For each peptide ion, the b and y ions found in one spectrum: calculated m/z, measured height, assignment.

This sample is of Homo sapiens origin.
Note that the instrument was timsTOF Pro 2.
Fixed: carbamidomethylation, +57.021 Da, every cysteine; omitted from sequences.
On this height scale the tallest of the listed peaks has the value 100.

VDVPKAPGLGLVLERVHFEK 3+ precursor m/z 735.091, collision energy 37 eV
215.103 48 b2
314.171 75 b3
423.224 56 y3
524.313 50 b11^2
529.293 84 y8^2
560.283 58 y4
573.848 14 b12^2
578.827 33 y9^2
610.356 43 b6
663.880 59 y11^2
707.409 71 b7
764.430 35 b8
797.459 55 y14^2
815.452 46 y6
822.496 56 b16^2
832.978 74 y15^2
877.514 39 b9
897.025 76 y16^2
934.536 51 b10
944.495 42 y7
945.552 100 y17^2
995.086 73 y18^2
1047.620 26 b11
1057.579 28 y8
1156.647 35 y9
1269.731 15 y10
1439.837 25 y12
1496.858 6 y13

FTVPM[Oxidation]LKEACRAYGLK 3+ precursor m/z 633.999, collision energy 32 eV
249.123 52 b2
469.747 30 y8^2
551.319 42 y5
598.316 35 y10^2
776.902 58 y13^2
826.437 100 y14^2
867.451 23 y7
876.960 34 y15^2
877.442 27 b15^2
938.488 8 y8
1308.709 27 y11

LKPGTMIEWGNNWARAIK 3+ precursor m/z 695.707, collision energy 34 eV
242.186 39 b2
429.751 55 y7^2
608.323 31 y10^2
729.386 29 y12^2
744.452 7 y6
845.430 32 y14^2
870.475 15 b8
873.941 20 y15^2
877.943 15 b15^2
913.462 35 b16^2
922.467 100 y16^2
1029.559 25 y9
1113.576 3 b10
1215.638 23 y10
1344.681 17 y11

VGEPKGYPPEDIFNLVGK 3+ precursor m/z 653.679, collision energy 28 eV
286.140 20 b3
303.203 18 y3
339.203 19 y6^2
383.193 17 b4
395.745 37 y7^2
414.716 100 b8^2
416.287 22 y4
463.243 24 b9^2
527.764 18 b10^2
530.330 16 y5
566.306 26 y10^2
568.309 25 b6
585.277 26 b11^2
614.832 64 y11^2
641.819 22 b12^2
677.398 47 y6
696.364 29 y12^2
715.354 18 b13^2
731.372 58 b7
772.375 28 b14^2
790.482 39 y7
828.425 14 b8
828.917 29 b15^2
837.448 21 y15^2
878.451 19 b16^2
905.509 24 y8
930.481 29 y17^2
1034.552 20 y9
1054.520 24 b10
1131.604 21 y10
1169.547 9 b11
1228.657 19 y11
1282.631 8 b12
1429.700 8 b13

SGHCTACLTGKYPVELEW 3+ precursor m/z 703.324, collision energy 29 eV
334.140 47 y2
387.637 56 b7^2
444.179 51 b8^2
523.213 58 b10^2
543.198 35 b5
576.266 26 y4
614.235 50 b6
668.792 92 b12^2
766.853 47 b14^2
772.388 67 y6
774.266 97 b7
831.374 78 b15^2
887.350 42 b8
887.916 100 b16^2
935.451 16 y7
952.438 60 b17^2
988.398 44 b9
1063.546 14 y8
1221.615 29 y10

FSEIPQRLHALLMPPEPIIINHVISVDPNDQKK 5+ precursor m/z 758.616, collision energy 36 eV
403.266 75 y3
477.234 55 b4
518.293 40 y4
574.287 8 b5
590.317 47 b10^2
632.336 26 y5
646.859 48 b11^2
690.367 63 y12^2
703.401 71 b12^2
729.389 54 y6
747.389 35 y13^2
768.921 45 b13^2
803.931 39 y14^2
844.416 36 y7
858.447 34 b7
860.473 51 y15^2
917.015 22 y16^2
930.495 55 b16^2
943.484 20 y8
965.541 91 y17^2
979.022 100 b17^2
1030.063 38 y18^2
1030.516 26 y9
1078.589 23 y19^2
1092.106 32 b19^2
1143.600 39 y10
1179.627 27 b10
1242.669 20 y11
1379.728 23 y12

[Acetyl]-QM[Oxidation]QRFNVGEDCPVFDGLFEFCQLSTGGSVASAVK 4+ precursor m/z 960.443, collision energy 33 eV
246.181 89 y2
317.218 43 y3
404.250 69 y4
438.743 58 y10^2
475.287 90 y5
482.259 47 y11^2
538.801 64 y12^2
574.356 40 y6
602.830 70 y13^2
661.388 49 y7
682.846 50 y14^2
718.409 62 y8
749.340 37 b5
756.380 26 y15^2
775.431 100 y9
876.479 52 y10
950.977 72 y18^2
962.451 54 b7
963.511 73 y11
1026.451 26 b17^2
1076.595 50 y12
1110.536 62 y21^2
1204.653 42 y13
1364.684 45 y14
1511.752 5 y15

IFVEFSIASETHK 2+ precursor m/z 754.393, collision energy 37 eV
261.160 78 b2
284.172 51 y2
360.228 48 b3
385.219 85 y3
489.271 51 b4
514.262 42 y4
601.294 100 y5
636.339 42 b5
672.331 70 y6
785.415 67 y7
872.447 85 y8
907.492 18 b8
994.524 22 b9
1019.516 80 y9
1148.558 42 y10
1247.627 27 y11
1394.695 23 y12